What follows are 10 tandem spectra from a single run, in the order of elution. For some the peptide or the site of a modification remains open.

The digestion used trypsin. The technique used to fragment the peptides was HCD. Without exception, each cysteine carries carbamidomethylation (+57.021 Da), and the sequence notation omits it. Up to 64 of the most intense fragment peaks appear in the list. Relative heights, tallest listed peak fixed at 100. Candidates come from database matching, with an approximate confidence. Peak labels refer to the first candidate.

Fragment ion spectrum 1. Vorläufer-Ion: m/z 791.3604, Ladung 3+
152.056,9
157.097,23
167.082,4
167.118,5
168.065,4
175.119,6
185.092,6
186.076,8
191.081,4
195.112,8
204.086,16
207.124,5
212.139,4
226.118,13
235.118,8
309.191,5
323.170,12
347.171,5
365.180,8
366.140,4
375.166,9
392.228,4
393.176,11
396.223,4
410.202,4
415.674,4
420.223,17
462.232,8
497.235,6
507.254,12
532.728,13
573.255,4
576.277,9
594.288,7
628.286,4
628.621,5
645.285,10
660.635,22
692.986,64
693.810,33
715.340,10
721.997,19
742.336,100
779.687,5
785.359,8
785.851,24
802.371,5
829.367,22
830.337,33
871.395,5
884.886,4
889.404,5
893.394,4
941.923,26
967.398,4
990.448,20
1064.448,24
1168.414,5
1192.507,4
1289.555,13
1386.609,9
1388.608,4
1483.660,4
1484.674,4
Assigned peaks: nothing assigned
Top hit: unassigned

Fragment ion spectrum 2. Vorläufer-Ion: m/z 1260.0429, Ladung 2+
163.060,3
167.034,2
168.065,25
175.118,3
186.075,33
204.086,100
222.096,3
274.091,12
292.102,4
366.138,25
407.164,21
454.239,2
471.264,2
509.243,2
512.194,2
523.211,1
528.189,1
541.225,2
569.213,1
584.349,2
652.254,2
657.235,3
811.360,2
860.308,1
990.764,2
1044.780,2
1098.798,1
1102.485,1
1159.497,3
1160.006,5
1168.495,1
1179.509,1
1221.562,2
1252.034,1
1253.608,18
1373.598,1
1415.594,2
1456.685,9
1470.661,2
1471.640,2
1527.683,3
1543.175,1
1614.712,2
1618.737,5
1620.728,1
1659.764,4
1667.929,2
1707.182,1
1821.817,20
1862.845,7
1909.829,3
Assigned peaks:
y1 +R: 175.118
y5: 509.243
y8 +SSQ: 811.360
y10 +YQ: 1102.485
y13 +PSS: 1373.598
y14 +P: 1470.661
y15 +G: 1527.683
y16 +S: 1614.712
y23++: 1159.497
y23++ iso1: 1160.006
Top hit: NSPGSGQNYSGPPSSYQSSQGGYGR
Probability correct: 90%
Calculated mass: 2518.0745 Da
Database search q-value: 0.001

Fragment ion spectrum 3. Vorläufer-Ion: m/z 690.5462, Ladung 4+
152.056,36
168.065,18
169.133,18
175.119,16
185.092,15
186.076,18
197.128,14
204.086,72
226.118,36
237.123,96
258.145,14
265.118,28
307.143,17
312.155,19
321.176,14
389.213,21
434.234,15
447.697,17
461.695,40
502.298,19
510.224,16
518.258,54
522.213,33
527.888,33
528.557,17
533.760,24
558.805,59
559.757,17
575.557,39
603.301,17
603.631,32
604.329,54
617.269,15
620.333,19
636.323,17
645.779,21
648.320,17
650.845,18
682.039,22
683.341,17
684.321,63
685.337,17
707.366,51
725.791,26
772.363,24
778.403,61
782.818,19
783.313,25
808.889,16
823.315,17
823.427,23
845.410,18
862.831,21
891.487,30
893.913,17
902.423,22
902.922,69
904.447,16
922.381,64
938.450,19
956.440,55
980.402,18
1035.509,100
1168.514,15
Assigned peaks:
y3 +NQK: 389.213
y4 +L: 502.298
y7 +GTY: 823.427
y8 +D: 938.450
y9 +P: 1035.509
y9++: 518.258
b7: 823.315
b8 +V: 922.381
b8++: 461.695
b9++ +P: 510.224
b10++ +V: 559.757
b11++ +D: 617.269
b12++ +G: 645.779
b13++ +C: 725.791
b14++ +N: 782.818
b14+++: 522.213
b15++ +C: 862.831
b15+++: 575.557
y2-NH3: 258.145
int(PVD): 312.155
b14++ iso1: 783.313
Top hit: TECHHSAVPVDGCNCPDGTYLNQK
Probability correct: 99%
Calculated mass: 2758.1534 Da
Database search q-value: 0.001

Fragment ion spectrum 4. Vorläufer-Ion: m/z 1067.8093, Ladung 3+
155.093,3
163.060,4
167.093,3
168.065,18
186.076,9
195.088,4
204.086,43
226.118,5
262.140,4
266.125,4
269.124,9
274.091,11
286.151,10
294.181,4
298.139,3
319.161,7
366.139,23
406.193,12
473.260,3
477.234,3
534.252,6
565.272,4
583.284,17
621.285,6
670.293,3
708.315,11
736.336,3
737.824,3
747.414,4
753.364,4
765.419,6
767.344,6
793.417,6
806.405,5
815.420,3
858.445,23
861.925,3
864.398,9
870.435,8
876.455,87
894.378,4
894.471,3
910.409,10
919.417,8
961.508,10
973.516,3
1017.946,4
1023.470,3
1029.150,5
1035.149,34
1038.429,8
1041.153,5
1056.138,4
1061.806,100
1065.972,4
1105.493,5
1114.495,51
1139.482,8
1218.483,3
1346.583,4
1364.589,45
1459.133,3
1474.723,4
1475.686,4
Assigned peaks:
y2 +DK: 262.140
y3 +G: 319.161
y4 +S: 406.193
y5 +A: 477.234
y6 +G: 534.252
y7 +S: 621.285
y8 +S: 708.315
y10 +GE: 894.378
y12 +GS: 1038.429
y13 +T: 1139.482
y15 +PQ: 1364.589
y22++: 1065.972
y23++ +P: 1114.495
b2 +ER: 286.151
b5 +PAE: 583.284
b7 +PL: 793.417
b16++: 919.417
y4-NH3++: 195.088
y15-H2O: 1346.583
y16-H2O++: 737.824
y23-H2O++: 1105.493
b2-NH3: 269.124
b5-H2O: 565.272
b8-H3PO4: 876.455
b9-H3PO4: 973.516
b14-H3PO4: 1474.723
b15-H3PO4++: 806.405
b16-H3PO4++: 870.435
b16-H2O++: 910.409
precursor-H3PO4+++: 1035.149
precursor-H2O+++: 1061.806
int(QP): 226.118
int(HQ): 266.125
int(PAE): 298.139
int(PSYGHQ): 670.293
Top hit: ERPAEPLT(ph)PPPSYGHQPQTGSGESSGASGDK
Probability correct: 90%
Close rivals: ERPAEPLTPPPS(ph)YGHQPQTGSGESSGASGDK - 10%
These differ only in where the modification sits.
Calculated mass: 3200.4048 Da
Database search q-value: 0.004

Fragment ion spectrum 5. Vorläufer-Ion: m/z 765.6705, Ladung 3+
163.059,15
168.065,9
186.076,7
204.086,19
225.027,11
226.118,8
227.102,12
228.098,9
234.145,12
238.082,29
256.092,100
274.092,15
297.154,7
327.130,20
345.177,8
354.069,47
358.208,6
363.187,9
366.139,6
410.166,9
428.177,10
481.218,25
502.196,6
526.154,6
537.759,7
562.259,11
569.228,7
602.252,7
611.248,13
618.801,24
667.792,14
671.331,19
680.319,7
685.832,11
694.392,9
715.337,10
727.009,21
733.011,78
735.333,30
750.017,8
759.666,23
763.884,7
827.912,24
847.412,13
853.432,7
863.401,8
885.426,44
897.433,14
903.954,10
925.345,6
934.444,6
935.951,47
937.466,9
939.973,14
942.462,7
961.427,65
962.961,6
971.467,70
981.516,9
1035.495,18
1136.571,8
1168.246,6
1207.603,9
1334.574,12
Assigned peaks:
y2 +SK: 234.145
y3 +E: 363.187
y6 +PM(ox)Q: 735.333
y8 +PE: 961.427
y8++: 481.218
y9++ +L: 537.759
y12++ +PQA: 685.832
y13++ +R: 763.884
y15++ +GA: 827.912
y16++ +D: 885.426
y17++ +T: 935.951
y18++ +A: 971.467
b2 +S(ph)G: 225.027
b3 +E: 354.069
b5 +AT: 526.154
b9: 925.345
b12++ +PQA: 611.248
b13 +L: 1334.574
b13++: 667.792
y3-H2O: 345.177
y6-CH4SO: 671.331
y8-CH4SO: 897.433
y16-CH4SO++: 853.432
y17-CH4SO++: 903.954
y18-NH3++: 962.961
b3-H3PO4: 256.092
b4-H3PO4: 327.130
b5-H3PO4: 428.177
b12-H3PO4++: 562.259
b13-H3PO4++: 618.801
precursor-H3PO4+++: 733.011
precursor-H2O+++: 759.666
int(PQ): 226.118
int(PE): 227.102
int(PQA): 297.154
int(EPM(ox)Q): 502.196
Top hit: S(ph)GEATDGARPQALPEPM(ox)QESK
Probability correct: 70%
Close rivals: S(ph)GEATDGARPQALPEP(ox)MQESK - 25%
These differ only in where the modification sits.

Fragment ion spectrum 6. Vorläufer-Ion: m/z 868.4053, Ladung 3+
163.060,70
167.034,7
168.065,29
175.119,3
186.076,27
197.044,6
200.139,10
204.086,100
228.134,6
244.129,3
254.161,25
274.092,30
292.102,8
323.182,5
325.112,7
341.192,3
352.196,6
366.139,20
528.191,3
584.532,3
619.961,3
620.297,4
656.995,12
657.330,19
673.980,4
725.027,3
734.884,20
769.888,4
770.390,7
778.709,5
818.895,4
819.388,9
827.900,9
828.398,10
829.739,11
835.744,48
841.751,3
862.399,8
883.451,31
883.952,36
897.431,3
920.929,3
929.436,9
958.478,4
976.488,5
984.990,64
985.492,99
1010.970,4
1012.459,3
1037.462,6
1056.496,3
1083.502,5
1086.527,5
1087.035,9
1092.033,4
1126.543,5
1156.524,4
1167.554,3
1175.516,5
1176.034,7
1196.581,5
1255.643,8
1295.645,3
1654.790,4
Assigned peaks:
y1 +R: 175.119
y9: 958.478
y12 +PSL: 1255.643
y14++ +GR: 734.884
y22++: 1092.033
y23++ +S(ph): 1175.516
b2 +RP: 254.161
y3-NH3: 352.196
y8-H2O: 883.451
y22-NH3++: 1083.502
y23-H3PO4++: 1126.543
b3-H3PO4: 323.182
b11-H3PO4: 1037.462
precursor-H3PO4+++: 835.744
precursor-H2O+++: 862.399
int(RPS): 341.192
Top hit: RPS(ph)GTGTGPEDGRPSLGSPYGQPPR
Probability correct: 20%
Close rivals: RPSGT(ph)GTGPEDGRPSLGSPYGQPPR - 15%; RPSGTGT(ph)GPEDGRPSLGSPYGQPPR - 10%
These differ only in where the modification sits.

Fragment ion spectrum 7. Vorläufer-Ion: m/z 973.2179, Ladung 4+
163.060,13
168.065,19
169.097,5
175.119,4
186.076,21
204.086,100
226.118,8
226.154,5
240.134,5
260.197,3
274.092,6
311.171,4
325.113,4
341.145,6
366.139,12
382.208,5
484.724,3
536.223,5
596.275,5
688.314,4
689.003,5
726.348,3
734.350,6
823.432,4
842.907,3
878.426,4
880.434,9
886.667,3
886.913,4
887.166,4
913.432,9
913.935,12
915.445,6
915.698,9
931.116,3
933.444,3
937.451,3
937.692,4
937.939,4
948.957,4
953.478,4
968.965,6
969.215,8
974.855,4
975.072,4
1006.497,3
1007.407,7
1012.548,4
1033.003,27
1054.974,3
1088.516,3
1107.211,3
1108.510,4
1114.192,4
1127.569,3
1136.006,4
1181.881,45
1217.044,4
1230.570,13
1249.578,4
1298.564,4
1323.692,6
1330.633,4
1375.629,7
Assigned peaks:
y2 +LK: 260.197
y9: 1012.548
y10 +D: 1127.569
y12 +PV: 1323.692
y18++: 948.957
y20+++ +PA: 689.003
y35++++: 915.445
b18++: 913.432
b21++ +PAA: 1033.003
y21-NH3++: 1088.516
precursor-NH3++++: 968.965
b18++ iso1: 913.935
y35++++ iso1: 915.698
precursor-NH3++++ iso1: 969.215
Top hit: GSSPQN(deam)TTTPKPSVEGQQPAAAAACEPVDHAQSESILK
Probability correct: 40%
Close rivals: GSSPQNTTTPKPSVEGQQ(deam)PAAAAACEPVDHAQSESILK - 5%; GSSPQ(deam)NTTTPKPSVEGQQPAAAAACEPVDHAQSESILK - 5%; GSSPQNTTTPKPSVEGQ(deam)QPAAAAACEPVDHAQSESILK - 5%
These differ only in where the modification sits.

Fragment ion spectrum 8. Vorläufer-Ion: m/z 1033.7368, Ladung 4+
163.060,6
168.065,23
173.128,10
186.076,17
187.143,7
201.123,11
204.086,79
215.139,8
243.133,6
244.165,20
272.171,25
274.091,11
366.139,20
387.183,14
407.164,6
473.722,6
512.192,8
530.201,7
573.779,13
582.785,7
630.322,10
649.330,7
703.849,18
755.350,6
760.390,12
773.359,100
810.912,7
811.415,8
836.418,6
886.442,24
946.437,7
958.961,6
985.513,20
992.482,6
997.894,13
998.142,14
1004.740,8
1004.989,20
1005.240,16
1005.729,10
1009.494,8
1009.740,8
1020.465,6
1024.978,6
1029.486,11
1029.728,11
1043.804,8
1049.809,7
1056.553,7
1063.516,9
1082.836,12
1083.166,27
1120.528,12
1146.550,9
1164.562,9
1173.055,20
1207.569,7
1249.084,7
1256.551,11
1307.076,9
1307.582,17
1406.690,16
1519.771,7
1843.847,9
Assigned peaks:
y2 +PK: 244.165
y7: 773.359
y7++: 387.183
y8 +I: 886.442
y9 +V: 985.513
y10 +A: 1056.553
y18++: 958.961
y22++: 1173.055
y23++ +S(ph): 1256.551
y24++ +T: 1307.076
b2 +VT: 201.123
b6: 649.330
b9 +QNT: 992.482
b10 +A: 1063.516
b11 +T: 1164.562
b11++: 582.785
b13 +LE: 1406.690
b13++: 703.849
b14 +I: 1519.771
b14++: 760.390
b15++ +T: 810.912
b29+++: 1049.809
b30+++ +V: 1082.836
b31+++ +I: 1120.528
y7-H2O: 755.350
y23-H3PO4++: 1207.569
b11-H2O: 1146.550
b11-H2O++: 573.779
b12-H2O++: 630.322
a2: 173.128
precursor-NH3++++: 1029.486
int(TL-CO): 187.143
int(TL): 215.139
int(LE): 243.133
int(PNCGT): 530.201
b15++ iso1: 811.415
precursor-NH3++++ iso1: 1029.728
b30+++ iso1: 1083.166
y24++ iso1: 1307.582
Top hit: VTPDHVQNTATLEITS(ph)PTTESPHSYTSTAVIPNCGTPK
Probability correct: 85%
Calculated mass: 4130.9144 Da
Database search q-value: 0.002

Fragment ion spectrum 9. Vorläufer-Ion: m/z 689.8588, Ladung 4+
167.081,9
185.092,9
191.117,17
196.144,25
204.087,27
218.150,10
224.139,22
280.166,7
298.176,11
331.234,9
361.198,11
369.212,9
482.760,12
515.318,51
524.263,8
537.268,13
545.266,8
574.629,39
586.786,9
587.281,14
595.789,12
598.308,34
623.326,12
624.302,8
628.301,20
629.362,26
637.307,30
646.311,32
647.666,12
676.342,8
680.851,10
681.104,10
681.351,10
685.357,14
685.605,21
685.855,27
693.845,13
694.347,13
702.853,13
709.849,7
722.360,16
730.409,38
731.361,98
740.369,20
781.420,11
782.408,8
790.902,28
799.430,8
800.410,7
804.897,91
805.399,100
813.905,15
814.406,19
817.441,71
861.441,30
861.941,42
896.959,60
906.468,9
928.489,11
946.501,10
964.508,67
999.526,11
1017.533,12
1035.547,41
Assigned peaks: nothing assigned
Top hit: unidentified

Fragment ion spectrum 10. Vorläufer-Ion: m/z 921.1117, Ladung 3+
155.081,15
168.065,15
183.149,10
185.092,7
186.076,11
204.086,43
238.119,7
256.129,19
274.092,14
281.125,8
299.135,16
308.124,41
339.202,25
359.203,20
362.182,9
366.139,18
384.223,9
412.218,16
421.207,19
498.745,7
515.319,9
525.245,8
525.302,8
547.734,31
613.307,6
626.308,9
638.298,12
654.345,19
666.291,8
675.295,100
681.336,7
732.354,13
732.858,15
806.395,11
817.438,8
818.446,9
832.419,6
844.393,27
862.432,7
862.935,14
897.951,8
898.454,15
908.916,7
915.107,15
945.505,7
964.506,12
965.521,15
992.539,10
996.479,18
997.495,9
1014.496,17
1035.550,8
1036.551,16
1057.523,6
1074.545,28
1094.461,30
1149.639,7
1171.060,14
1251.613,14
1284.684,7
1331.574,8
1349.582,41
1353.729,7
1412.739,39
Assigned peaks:
y3 +PSR: 359.203
y10: 1094.461
y10++: 547.734
y13 +PGT: 1349.582
y13++: 675.295
y16++ +PLQ: 844.393
y17++ +E: 908.916
y22++: 1171.060
b3 +SGY: 308.124
b4 +I: 421.207
b8: 832.419
b9 +L: 945.505
b10 +E: 1074.545
b12 +PL: 1284.684
b13 +Q: 1412.739
y6-H3PO4: 613.307
y10-H3PO4: 996.479
y10-H3PO4++: 498.745
y13-H3PO4: 1251.613
y13-H2O: 1331.574
y13-H3PO4++: 626.308
y13-H2O++: 666.291
b10-NH3: 1057.523
precursor-H2O+++: 915.107
int(PG): 155.081
int(PS): 185.092
int(PGT-H2O): 238.119
int(PGT): 256.129
int(PSN-H2O): 281.125
int(PSN): 299.135
int(PLQ): 339.202
int(IPSN): 412.218
int(PSNIL): 525.302
int(PSNILE): 654.345
Top hit: SGYIPSNILEPLQPGTPGTQGQS(ph)PSR
Probability correct: 90%
Calculated mass: 2760.3120 Da